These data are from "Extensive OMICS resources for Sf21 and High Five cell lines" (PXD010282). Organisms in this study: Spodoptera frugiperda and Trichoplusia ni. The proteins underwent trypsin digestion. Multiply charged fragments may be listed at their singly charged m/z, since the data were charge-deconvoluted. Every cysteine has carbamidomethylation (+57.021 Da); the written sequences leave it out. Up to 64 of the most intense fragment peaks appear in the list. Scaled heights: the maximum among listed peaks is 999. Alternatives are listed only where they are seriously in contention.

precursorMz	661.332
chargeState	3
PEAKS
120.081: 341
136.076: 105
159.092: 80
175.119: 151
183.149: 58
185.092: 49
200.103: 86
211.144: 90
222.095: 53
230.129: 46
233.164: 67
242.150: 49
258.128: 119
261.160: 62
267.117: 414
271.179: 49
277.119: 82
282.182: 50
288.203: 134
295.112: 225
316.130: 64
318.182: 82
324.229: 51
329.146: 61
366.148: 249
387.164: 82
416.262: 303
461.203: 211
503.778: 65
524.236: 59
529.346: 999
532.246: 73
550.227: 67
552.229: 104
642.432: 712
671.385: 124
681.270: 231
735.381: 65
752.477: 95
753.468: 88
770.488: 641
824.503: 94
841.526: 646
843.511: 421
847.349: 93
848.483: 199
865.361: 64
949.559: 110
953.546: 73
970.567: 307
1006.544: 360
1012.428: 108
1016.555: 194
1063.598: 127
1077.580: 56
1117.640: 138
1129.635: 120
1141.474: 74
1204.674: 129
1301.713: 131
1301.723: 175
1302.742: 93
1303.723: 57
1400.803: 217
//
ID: MYAWEPSFEAQILQIR - 99%
Chemical formula: C92H136N22O25S
Monoisotopic mass: 1980.9768 Da
Share of listed intensity explained: 70%
Bonds covered: 14 of 15
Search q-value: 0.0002
From protein: ABC-type glutathione-S-conjugate transporter (LOC113497341, A0A7E5VWF1)
Protein positions: 503-518
Species: Trichoplusia ni
Residues the ladder does not order: M1-Y2
Identified fragments:
120.081 imm. F
136.076 imm. Y
159.092 imm. W
175.119 y1
185.092 int(PS)
200.103 int(AQ)
242.150 int(QI)
267.117 a2
271.179 y2-NH3
277.119 int(FE)
288.203 y2
295.112 b2
316.130 int(WE)
329.146 int(EAQ)
366.148 b3
387.164 int(AWE)
416.262 y3
461.203 int(EPSF)
524.236 a4
529.346 y4
550.227 int(YAWE)
552.229 b4
642.432 y5
681.270 b5
753.468 y6-NH3
770.488 y6
824.503 y7-NH3
841.526 y7
847.349 b7-H2O
865.361 b7
953.546 y8-NH3
970.567 y8
1012.428 b8
1117.640 y9
1141.474 b9
1204.674 y10
1301.723 y11